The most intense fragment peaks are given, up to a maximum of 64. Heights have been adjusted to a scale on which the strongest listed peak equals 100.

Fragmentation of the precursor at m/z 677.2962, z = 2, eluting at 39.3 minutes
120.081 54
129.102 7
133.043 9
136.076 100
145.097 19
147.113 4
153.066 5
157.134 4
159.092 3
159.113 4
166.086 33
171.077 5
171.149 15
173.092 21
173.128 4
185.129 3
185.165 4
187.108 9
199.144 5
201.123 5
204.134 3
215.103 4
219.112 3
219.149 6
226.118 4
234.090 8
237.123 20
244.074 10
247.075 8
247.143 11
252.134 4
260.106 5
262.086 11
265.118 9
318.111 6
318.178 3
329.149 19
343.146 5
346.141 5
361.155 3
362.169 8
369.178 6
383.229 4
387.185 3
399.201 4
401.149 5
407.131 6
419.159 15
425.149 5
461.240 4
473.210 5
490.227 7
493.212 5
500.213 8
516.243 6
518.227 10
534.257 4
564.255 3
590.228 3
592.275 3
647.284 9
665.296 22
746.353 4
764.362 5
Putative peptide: TAMDVFVC(cam)TYF [99%]
Error: -0.2 ppm; Explained intensity: 78%; Backbone bonds with an ion: 7 of 10; Source protein: Vitamin D-binding protein (GC, P02774); Position in protein: 304-314; Species: Homo sapiens; Measured neutral mass: 1352.578 Da; Order taken from the database: T1-A2, M3-D4, C8-T9
Explained peaks: 136.076 imm(Y), 120.081 imm(F), 166.086 y1, 665.296 b6, 173.092 b2, 237.123 int(TY-CO), 145.097 a2, 329.149 y2, 419.159 b4, 247.143 int(VF), 262.086 int(C(cam)T), 244.074 int(C(cam)T-H2O), 518.227 b5, 647.284 b6-H2O, 265.118 int(TY), 187.108 int(DV-CO), 133.043 imm(C(cam)), 500.213 b5-H2O, 234.090 int(C(cam)T-CO), 247.075 int(MD), 362.169 int(DVF), 219.149 int(VF-CO), 318.111 int(AMD), 346.141 int(MDV), 764.362 b7, 260.106 int(VC(cam)), 401.149 b4-H2O, 493.212 int(MDVF), 425.149 int(C(cam)TY), 343.146 int(VC(cam)T-H2O), 461.240 int(DVFV), 215.103 int(DV), 746.353 b7-H2O, 361.155 int(VC(cam)T), 590.228 y4

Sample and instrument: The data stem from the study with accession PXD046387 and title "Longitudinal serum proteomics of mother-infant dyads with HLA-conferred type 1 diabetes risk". Species sampled: Homo sapiens. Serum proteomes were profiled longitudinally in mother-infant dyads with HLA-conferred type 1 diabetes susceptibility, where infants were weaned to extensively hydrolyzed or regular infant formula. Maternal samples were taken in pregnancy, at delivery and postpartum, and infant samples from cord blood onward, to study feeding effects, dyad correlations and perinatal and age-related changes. Sample conditions: material: serum; clinical group: HLA-conferred type 1 diabetes risk; time: time of delivery. Digestion of the proteins employed trypsin. Spectra were acquired by HCD fragmentation; the instrument was Q Exactive HF.